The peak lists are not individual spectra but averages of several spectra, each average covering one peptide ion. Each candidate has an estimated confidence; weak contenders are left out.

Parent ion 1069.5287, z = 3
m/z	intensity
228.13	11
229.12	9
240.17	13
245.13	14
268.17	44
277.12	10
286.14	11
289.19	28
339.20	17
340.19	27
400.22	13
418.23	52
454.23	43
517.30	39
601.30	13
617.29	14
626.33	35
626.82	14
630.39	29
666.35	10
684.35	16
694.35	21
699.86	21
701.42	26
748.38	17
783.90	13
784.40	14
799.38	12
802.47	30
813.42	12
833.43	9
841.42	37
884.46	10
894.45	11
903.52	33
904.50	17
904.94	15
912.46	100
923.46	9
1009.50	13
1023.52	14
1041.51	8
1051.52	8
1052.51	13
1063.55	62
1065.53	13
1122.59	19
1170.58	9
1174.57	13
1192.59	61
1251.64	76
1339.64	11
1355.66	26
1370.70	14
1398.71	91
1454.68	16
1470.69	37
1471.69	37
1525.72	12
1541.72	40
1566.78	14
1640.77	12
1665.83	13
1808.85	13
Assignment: LDGASLHFAPLEFPAVADF[Oxidation]EC[Carbamidomethyl]TTALVEAAK [almost certain, 99%]
Modifications: oxidation on F19 and carbamidomethylation on C21
Molecular formula: C145H220N34O46S
Cleavages seen: 23 of 29
Species: Escherichia coli
Peak identities: {"b2": 229.12, "internal-FP": 245.13, "internal-PAV": 268.17, "internal-EF": 277.12, "b3": 286.14, "y3": 289.19, "internal-PAVA": 339.20, "internal-PLE": 340.19, "y4-H2O": 400.22, "y4": 418.23, "internal-PAVAD": 454.23, "y5": 517.30, "internal-PAVADF[Oxidation]": 617.29, "b12²⁺": 626.33, "b12²⁺+i": 626.82, "y6": 630.39, "a7": 666.35, "b7": 694.35, "b13²⁺": 699.86, "y7": 701.42, "b14²⁺": 748.38, "b15²⁺": 783.90, "b15²⁺+i": 784.40, "y8": 802.47, "a8": 813.42, "b16²⁺": 833.43, "b8": 841.42, "a9": 884.46, "b9-H2O": 894.45, "y9": 903.52, "y17²⁺": 904.94, "b9": 912.46, "b10": 1009.50, "y10": 1063.55, "b11": 1122.59, "y11-H2O": 1174.57, "y11": 1192.59, "b12": 1251.64, "y12": 1355.66, "a13": 1370.70, "b13": 1398.71, "y13": 1470.69, "y13+i": 1471.69, "y14": 1541.72, "b15": 1566.78, "y15": 1640.77, "y17": 1808.85}

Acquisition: This one is from Escherichia coli. The fragments were produced by HCD.